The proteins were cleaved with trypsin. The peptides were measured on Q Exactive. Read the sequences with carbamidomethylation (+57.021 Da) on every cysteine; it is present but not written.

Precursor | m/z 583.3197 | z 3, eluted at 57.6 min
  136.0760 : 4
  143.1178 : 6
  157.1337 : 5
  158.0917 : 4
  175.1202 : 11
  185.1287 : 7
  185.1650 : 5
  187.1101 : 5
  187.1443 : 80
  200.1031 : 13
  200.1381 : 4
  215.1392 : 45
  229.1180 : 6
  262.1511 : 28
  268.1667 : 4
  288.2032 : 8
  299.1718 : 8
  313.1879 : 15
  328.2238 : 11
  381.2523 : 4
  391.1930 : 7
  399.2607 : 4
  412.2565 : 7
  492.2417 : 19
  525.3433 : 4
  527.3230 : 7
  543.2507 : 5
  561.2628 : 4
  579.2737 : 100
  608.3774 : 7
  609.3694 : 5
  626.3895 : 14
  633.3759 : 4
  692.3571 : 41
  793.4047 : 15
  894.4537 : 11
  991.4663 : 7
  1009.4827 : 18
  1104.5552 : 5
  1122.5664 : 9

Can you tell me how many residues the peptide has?
16 residues long.

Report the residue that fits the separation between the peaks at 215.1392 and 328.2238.
The distance between the peaks is 113.0846, which fits the residue mass of leucine or isoleucine (L/I), 113.0841.

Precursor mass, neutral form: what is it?
The calculation (m/z − 1.00728) × 3 returns 1746.937 Da.

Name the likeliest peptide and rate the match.
TLLAQVLDTTISTESR
Reliability: very high

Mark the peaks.
int. LA-CO 157.1337, y1-NH3 158.0917, y1 175.1202, int. LA 185.1287, a2 187.1443, int. AQ 200.1031, b2 215.1392, int. LD 229.1180, y2 262.1511, int. AQV 299.1718, int. LAQ 313.1879, b3 328.2238, b4-H2O 381.2523, y3 391.1930, b4 399.2607, int. LAQV 412.2565, y4 492.2417, b5 527.3230, y5-H2O 561.2628, y5 579.2737, b6-H2O 608.3774, b6 626.3895, y6 692.3571, y7 793.4047, y8 894.4537, y9-H2O 991.4663, y9 1009.4827, y10-H2O 1104.5552, y10 1122.5664

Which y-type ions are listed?
y1, y2, y3, y4, y5, y6, y7, y8, y9 and y10.

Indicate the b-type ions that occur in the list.
b2, b3, b4, b5 and b6.

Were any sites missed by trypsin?
Missed sites: 0.

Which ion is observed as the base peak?
m/z 579.2737 is labelled y5, which refers to the last 5 residues (STESR), charge 1+.